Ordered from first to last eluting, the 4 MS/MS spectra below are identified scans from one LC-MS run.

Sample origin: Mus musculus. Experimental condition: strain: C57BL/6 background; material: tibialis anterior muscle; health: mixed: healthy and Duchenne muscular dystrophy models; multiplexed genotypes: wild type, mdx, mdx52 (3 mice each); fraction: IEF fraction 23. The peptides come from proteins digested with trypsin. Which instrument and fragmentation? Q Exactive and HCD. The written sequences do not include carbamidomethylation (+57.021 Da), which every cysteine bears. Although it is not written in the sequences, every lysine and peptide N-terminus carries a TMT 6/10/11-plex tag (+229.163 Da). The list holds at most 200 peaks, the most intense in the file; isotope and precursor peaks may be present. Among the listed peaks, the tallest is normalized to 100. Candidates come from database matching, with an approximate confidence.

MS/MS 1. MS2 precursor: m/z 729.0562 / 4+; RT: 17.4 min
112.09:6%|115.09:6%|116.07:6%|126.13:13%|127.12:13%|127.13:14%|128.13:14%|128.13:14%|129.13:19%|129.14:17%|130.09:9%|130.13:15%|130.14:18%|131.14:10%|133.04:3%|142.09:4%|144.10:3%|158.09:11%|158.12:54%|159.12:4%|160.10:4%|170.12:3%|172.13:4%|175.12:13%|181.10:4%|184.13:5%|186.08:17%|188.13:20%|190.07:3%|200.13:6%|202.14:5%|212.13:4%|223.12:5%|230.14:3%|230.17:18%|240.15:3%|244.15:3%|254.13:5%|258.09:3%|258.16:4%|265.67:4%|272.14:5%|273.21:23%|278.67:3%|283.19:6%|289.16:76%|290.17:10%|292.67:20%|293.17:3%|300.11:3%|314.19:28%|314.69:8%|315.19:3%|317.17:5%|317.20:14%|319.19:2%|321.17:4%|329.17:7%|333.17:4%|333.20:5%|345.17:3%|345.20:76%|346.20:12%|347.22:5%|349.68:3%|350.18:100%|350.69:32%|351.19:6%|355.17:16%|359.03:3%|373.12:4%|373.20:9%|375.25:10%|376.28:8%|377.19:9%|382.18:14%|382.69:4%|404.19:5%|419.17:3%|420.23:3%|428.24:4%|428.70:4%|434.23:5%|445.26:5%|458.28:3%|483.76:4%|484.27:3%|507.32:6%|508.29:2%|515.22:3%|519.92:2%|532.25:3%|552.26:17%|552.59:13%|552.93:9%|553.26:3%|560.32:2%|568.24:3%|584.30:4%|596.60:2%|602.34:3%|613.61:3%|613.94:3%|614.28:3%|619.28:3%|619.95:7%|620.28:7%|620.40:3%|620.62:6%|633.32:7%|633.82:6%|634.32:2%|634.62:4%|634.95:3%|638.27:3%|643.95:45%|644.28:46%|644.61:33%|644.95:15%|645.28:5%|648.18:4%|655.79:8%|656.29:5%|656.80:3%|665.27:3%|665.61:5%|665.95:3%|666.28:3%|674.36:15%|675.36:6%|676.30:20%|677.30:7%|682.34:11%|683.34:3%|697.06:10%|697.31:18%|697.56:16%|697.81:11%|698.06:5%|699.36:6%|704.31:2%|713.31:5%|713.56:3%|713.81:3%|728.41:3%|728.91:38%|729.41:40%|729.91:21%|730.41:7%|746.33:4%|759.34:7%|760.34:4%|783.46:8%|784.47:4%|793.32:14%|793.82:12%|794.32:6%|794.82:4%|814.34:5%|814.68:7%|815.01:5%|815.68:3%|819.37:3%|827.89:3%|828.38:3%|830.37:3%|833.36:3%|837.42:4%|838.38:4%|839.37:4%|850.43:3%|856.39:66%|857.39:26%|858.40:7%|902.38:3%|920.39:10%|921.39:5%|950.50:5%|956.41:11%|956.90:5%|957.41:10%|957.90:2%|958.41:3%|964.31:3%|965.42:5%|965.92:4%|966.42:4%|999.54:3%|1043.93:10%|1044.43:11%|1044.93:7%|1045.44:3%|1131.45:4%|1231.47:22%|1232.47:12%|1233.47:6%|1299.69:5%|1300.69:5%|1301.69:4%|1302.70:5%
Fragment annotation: 175.12 is y1; 289.16 is y3; 404.19 is y4; 532.25 is y5; 619.28 is y6; 676.30 is y7; 920.39 is y9; 345.20 is b1; 382.18 is b4²⁺; 158.09 is y1-NH3; 272.14 is y3-NH3; 515.22 is y5-NH3; 759.34 is y8-CH4SO; 856.39 is y9-CH4SO; 902.38 is y9-H2O; 1131.45 is y11-CH4SO; 428.24 is b2-CH4SO; 699.36 is b4-CH4SO; 746.33 is b4-NH3; 317.20 is a1; 373.12 is int PCD; 419.17 is int M(+15.99)RD; 584.30 is int PAVCR; 648.18 is int PCDCD; 112.09 is imm. R-NH3; 133.04 is imm. C(cam); 230.17 is cleaved tag; 126.13 is reporter ion; 127.12 is reporter ion; 127.13 is reporter ion; 128.13 is reporter ion; 128.13 is reporter ion; 129.13 is reporter ion; 129.14 is reporter ion; 130.13 is reporter ion; 130.14 is reporter ion; 131.14 is reporter ion; 290.17 is y3 isotope; 346.20 is b1 isotope; 382.69 is b4²⁺ isotope; 677.30 is y7 isotope; 760.34 is y8-CH4SO isotope; 857.39 is y9-CH4SO isotope; 858.40 is y9-CH4SO 2nd isotope; 921.39 is y9 isotope
Ranked matches:
* DM(+15.99)RDPAVCRPCDCDPM(+15.99)GSQDGGR | 90%
Elemental formula: C108[13C]4H182N37[15N]O43S5; Theoretical neutral mass: 2912.1931 Da; Mass error: +0.9 ppm; Share of listed intensity explained: 32%

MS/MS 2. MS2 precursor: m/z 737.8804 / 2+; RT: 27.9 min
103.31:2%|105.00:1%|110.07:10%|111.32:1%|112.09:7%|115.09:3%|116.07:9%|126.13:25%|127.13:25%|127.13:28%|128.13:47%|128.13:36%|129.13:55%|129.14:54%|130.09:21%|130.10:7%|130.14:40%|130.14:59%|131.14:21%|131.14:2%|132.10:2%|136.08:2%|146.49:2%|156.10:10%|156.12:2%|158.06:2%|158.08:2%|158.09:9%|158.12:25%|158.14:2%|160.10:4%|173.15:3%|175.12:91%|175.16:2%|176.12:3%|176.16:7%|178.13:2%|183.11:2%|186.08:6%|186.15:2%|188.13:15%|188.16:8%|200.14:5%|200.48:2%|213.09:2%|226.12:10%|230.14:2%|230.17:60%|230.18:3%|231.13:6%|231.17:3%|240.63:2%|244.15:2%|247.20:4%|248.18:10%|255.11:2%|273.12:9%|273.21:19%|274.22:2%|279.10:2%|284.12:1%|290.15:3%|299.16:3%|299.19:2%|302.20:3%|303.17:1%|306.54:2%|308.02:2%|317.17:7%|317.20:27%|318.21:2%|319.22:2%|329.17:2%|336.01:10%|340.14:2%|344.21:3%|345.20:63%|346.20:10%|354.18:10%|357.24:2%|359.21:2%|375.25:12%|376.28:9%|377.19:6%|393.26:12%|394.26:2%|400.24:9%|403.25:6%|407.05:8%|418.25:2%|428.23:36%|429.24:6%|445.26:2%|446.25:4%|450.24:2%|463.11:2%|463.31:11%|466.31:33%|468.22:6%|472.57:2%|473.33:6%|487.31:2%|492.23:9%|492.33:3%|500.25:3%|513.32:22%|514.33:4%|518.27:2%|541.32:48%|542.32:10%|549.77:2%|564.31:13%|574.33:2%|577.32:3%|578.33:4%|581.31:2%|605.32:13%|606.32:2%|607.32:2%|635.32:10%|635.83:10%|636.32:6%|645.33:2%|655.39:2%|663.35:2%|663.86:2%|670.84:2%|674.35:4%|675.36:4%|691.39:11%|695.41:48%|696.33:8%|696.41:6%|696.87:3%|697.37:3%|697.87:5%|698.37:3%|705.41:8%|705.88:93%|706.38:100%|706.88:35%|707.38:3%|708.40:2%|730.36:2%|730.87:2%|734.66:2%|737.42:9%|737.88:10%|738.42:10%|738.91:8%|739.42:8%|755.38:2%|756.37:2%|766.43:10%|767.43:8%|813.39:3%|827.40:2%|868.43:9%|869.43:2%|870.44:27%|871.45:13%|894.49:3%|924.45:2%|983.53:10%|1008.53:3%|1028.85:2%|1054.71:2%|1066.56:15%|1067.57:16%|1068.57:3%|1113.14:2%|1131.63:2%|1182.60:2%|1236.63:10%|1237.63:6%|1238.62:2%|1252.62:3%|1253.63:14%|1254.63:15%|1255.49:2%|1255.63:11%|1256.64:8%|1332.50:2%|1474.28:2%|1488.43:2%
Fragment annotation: 175.12 is y1; 290.15 is y2; 645.33 is y5; 870.44 is y7; 983.53 is y8; 345.20 is b1; 492.23 is b2; 605.32 is b3; 158.09 is y1-NH3; 273.12 is y2-NH3; 500.25 is y4-NH3; 755.38 is y6-H2O; 756.37 is y6-NH3; 1066.56 is y9-CH4SO; 428.23 is b2-CH4SO; 541.32 is b3-CH4SO; 766.43 is b5-CH4SO; 894.49 is b6-CH4SO; 1008.53 is b7-CH4SO; 317.20 is a1; 577.32 is a3; 705.88 is parent-CH4SO²⁺; 737.88 is parent²⁺; 354.18 is int PQQ; 468.22 is int PQQN; 581.31 is int PQQNI; 696.33 is int PQQNID; 112.09 is imm. R-NH3; 230.17 is cleaved tag; 126.13 is reporter ion; 127.13 is reporter ion; 127.13 is reporter ion; 128.13 is reporter ion; 128.13 is reporter ion; 129.13 is reporter ion; 129.14 is reporter ion; 130.14 is reporter ion; 130.14 is reporter ion; 131.14 is reporter ion; 131.14 is reporter ion; 176.12 is y1 isotope; 231.17 is cleaved tag isotope; 318.21 is a1 isotope; 346.20 is b1 isotope; 429.24 is b2-CH4SO isotope; 542.32 is b3-CH4SO isotope; 606.32 is b3 isotope; 706.38 is parent-CH4SO²⁺ isotope; 706.88 is parent-CH4SO²⁺ 2nd isotope; 707.38 is parent-CH4SO²⁺ 3rd isotope; 767.43 is b5-CH4SO isotope; 871.45 is y7 isotope; 1067.57 is y9-CH4SO isotope; 1068.57 is y9-CH4SO 2nd isotope
Ranked matches:
* DM(+15.99)LPQQNIDR | 98%
Elemental formula: C58[13C]4H104N17[15N]O21S; Theoretical neutral mass: 1473.7449 Da; Mass error: +0.9 ppm; Share of listed intensity explained: 62%

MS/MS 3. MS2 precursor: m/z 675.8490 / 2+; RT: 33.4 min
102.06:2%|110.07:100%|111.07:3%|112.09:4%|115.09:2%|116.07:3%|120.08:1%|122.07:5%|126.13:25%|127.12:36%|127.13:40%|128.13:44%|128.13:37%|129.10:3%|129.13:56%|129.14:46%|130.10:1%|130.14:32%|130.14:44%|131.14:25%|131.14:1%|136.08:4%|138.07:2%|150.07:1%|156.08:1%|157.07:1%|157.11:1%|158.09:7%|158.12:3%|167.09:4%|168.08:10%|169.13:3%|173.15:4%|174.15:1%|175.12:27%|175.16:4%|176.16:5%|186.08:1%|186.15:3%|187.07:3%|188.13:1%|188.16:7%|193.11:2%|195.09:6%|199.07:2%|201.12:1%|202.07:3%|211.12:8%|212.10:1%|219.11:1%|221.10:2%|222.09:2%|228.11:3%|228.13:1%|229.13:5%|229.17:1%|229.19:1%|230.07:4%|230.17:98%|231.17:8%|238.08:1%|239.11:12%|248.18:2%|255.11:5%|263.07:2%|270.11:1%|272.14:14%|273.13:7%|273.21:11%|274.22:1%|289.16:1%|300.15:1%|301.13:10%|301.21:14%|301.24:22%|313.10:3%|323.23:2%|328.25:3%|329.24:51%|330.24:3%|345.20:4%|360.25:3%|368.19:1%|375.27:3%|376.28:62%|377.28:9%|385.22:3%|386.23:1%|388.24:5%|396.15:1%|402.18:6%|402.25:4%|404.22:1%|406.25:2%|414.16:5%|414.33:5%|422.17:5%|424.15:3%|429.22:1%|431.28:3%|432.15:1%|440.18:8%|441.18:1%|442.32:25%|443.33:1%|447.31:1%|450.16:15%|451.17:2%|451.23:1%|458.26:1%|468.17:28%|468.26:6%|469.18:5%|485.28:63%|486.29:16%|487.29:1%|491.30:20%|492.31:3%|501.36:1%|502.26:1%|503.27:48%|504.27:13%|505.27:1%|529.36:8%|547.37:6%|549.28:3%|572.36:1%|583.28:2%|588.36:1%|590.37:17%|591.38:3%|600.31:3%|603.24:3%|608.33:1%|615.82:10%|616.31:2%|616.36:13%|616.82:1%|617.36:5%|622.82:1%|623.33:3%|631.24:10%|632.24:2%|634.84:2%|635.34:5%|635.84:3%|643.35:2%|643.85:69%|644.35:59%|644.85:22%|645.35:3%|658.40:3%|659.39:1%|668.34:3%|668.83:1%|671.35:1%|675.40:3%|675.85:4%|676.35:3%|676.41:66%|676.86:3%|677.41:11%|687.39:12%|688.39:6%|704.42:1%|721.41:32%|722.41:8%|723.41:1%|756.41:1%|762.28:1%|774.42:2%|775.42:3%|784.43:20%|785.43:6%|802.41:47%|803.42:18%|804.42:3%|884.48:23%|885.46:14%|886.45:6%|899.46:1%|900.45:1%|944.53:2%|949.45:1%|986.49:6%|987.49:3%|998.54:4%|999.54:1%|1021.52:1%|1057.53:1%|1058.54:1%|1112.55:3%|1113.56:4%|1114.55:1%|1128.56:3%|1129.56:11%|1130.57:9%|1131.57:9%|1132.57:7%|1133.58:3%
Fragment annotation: 175.12 is y1; 289.16 is y2; 402.25 is y3; 549.28 is y4; 301.21 is b1; 388.24 is b2; 503.27 is b3; 616.36 is b4; 687.39 is b5; 802.41 is b6; 949.45 is b7; 157.11 is y1-H2O; 158.09 is y1-NH3; 272.14 is y2-NH3; 385.22 is y3-NH3; 485.28 is y4-CH4SO; 600.31 is y5-CH4SO; 671.35 is y6-CH4SO; 784.43 is y7-CH4SO; 899.46 is y8-CH4SO; 986.49 is y9-CH4SO; 998.54 is b8-CH4SO; 273.21 is a1; 360.25 is a2; 588.36 is a4; 659.39 is a5; 774.42 is a6; 643.85 is parent-CH4SO²⁺; 675.85 is parent²⁺; 112.09 is imm. R-NH3; 230.17 is cleaved tag; 126.13 is reporter ion; 127.12 is reporter ion; 127.13 is reporter ion; 128.13 is reporter ion; 128.13 is reporter ion; 129.13 is reporter ion; 129.14 is reporter ion; 130.14 is reporter ion; 130.14 is reporter ion; 131.14 is reporter ion; 131.14 is reporter ion; 231.17 is cleaved tag isotope; 274.22 is a1 isotope; 386.23 is y3-NH3 isotope; 486.29 is y4-CH4SO isotope; 487.29 is y4-CH4SO 2nd isotope; 504.27 is b3 isotope; 505.27 is b3 2nd isotope; 617.36 is b4 isotope; 644.35 is parent-CH4SO²⁺ isotope; 644.85 is parent-CH4SO²⁺ 2nd isotope; 645.35 is parent-CH4SO²⁺ 3rd isotope; 676.35 is parent²⁺ isotope; 676.86 is parent²⁺ 2nd isotope; 688.39 is b5 isotope; 785.43 is y7-CH4SO isotope; 803.42 is b6 isotope; 804.42 is b6 2nd isotope; 987.49 is y9-CH4SO isotope; 999.54 is b8-CH4SO isotope
Ranked matches:
* ASDLADM(+15.99)INR | 99%
Elemental formula: C52[13C]4H96N15[15N]O20S; Theoretical neutral mass: 1349.6812 Da; Mass error: +1.7 ppm; Share of listed intensity explained: 54%

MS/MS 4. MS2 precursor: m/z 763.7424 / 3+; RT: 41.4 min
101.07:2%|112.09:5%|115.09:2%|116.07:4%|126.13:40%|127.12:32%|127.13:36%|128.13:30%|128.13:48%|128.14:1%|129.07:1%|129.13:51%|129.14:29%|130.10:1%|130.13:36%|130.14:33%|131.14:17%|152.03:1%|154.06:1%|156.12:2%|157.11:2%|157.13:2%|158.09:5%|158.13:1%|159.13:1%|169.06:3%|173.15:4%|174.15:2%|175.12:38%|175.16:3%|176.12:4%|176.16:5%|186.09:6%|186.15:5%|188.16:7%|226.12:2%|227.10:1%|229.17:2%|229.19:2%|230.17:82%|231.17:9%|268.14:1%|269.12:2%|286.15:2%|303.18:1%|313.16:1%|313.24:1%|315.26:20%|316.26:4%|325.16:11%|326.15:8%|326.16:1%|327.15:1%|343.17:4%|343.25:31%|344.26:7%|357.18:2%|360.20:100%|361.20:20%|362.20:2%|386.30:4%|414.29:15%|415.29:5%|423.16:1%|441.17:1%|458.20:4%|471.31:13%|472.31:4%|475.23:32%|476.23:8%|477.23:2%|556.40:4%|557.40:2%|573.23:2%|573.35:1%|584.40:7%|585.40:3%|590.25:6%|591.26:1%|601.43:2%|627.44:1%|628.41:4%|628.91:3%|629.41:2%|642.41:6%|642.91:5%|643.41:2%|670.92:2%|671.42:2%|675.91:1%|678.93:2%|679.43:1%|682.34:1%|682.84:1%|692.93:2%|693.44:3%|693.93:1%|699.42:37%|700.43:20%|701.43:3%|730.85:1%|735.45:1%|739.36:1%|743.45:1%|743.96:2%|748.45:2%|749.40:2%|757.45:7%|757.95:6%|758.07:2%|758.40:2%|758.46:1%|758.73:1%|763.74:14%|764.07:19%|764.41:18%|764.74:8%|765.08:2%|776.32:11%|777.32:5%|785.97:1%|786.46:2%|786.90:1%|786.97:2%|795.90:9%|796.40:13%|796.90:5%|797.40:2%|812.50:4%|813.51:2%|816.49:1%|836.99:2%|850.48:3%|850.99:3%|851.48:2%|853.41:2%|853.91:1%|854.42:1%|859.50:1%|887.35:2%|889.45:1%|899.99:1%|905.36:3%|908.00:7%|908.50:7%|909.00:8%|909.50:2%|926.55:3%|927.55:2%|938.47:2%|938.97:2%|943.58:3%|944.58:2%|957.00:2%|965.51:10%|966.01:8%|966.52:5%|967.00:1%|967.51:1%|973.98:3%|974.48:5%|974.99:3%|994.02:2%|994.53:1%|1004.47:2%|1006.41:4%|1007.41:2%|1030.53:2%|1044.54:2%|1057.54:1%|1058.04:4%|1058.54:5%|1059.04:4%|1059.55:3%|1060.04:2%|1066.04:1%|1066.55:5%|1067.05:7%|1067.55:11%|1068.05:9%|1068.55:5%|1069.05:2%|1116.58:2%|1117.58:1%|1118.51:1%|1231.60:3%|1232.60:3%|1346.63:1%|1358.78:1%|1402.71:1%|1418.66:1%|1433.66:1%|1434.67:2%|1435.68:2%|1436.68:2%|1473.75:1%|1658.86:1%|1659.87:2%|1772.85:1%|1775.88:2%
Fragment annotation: 175.12 is y1; 303.18 is y2; 360.20 is y3; 475.23 is y4; 590.25 is y5; 776.32 is y7; 905.36 is y8; 1006.41 is y9; 682.34 is y10²⁺; 739.36 is y11²⁺; 795.90 is y12²⁺; 853.41 is y13²⁺; 938.47 is y15²⁺; 973.98 is y16²⁺; 343.25 is b1; 414.29 is b2; 471.31 is b3; 584.40 is b4; 699.42 is b5; 812.50 is b6; 926.55 is b7; 642.41 is b8²⁺; 692.93 is b9²⁺; 757.45 is b10²⁺; 785.97 is b11²⁺; 850.48 is b12²⁺; 908.00 is b13²⁺; 965.51 is b14²⁺; 994.02 is b15²⁺; 157.11 is y1-H2O; 158.09 is y1-NH3; 286.15 is y2-NH3; 343.17 is y3-NH3; 458.20 is y4-NH3; 573.23 is y5-NH3; 887.35 is y8-H2O; 1346.63 is y10-NH3; 730.85 is y11-NH3²⁺; 786.90 is y12-H2O²⁺; 748.45 is b10-H2O²⁺; 957.00 is b14-NH3²⁺; 315.26 is a1; 386.30 is a2; 556.40 is a4; 758.07 is parent-NH3³⁺; 763.74 is parent³⁺; 129.07 is int AG; 186.09 is int GQ; 357.18 is int AGLD; 573.35 is int NKT; 101.07 is imm. Q; 112.09 is imm. R-NH3; 230.17 is cleaved tag; 126.13 is reporter ion; 127.12 is reporter ion; 127.13 is reporter ion; 128.13 is reporter ion; 128.13 is reporter ion; 128.14 is reporter ion; 129.13 is reporter ion; 129.14 is reporter ion; 130.13 is reporter ion; 130.14 is reporter ion; 131.14 is reporter ion; 176.12 is y1 isotope; 231.17 is cleaved tag isotope; 316.26 is a1 isotope; 344.26 is b1 isotope; 361.20 is y3 isotope; 362.20 is y3 2nd isotope; 415.29 is b2 isotope; 472.31 is b3 isotope; 476.23 is y4 isotope; 477.23 is y4 2nd isotope; 557.40 is a4 isotope; 585.40 is b4 isotope; 591.26 is y5 isotope; 642.91 is b8²⁺ isotope; 643.41 is b8²⁺ 2nd isotope; 682.84 is y10²⁺ isotope; 693.44 is b9²⁺ isotope; 693.93 is b9²⁺ 2nd isotope; 700.43 is b5 isotope; 701.43 is b5 2nd isotope; 757.95 is b10²⁺ isotope; 758.40 is parent-NH3³⁺ isotope; 758.46 is b10²⁺ 2nd isotope; 758.73 is parent-NH3³⁺ 2nd isotope; 764.07 is parent³⁺ isotope; 764.41 is parent³⁺ 2nd isotope; 764.74 is parent³⁺ 3rd isotope; 777.32 is y7 isotope; 786.46 is b11²⁺ isotope; 786.97 is b11²⁺ 2nd isotope; 796.40 is y12²⁺ isotope; 796.90 is y12²⁺ 2nd isotope; 797.40 is y12²⁺ 3rd isotope; 813.51 is b6 isotope; 850.99 is b12²⁺ isotope; 851.48 is b12²⁺ 2nd isotope; 853.91 is y13²⁺ isotope; 854.42 is y13²⁺ 2nd isotope; 908.50 is b13²⁺ isotope; 909.00 is b13²⁺ 2nd isotope; 909.50 is b13²⁺ 3rd isotope; 927.55 is b7 isotope; 938.97 is y15²⁺ isotope; 966.01 is b14²⁺ isotope; 966.52 is b14²⁺ 2nd isotope; 974.48 is y16²⁺ isotope; 974.99 is y16²⁺ 2nd isotope; 994.53 is b15²⁺ isotope; 1007.41 is y9 isotope
Ranked matches:
* LAGLDINKTEGEDDGQR | 99%
Elemental formula: C90[13C]8H163N25[15N]2O35; Theoretical neutral mass: 2288.2014 Da; Mass error: +1.7 ppm; Share of listed intensity explained: 84%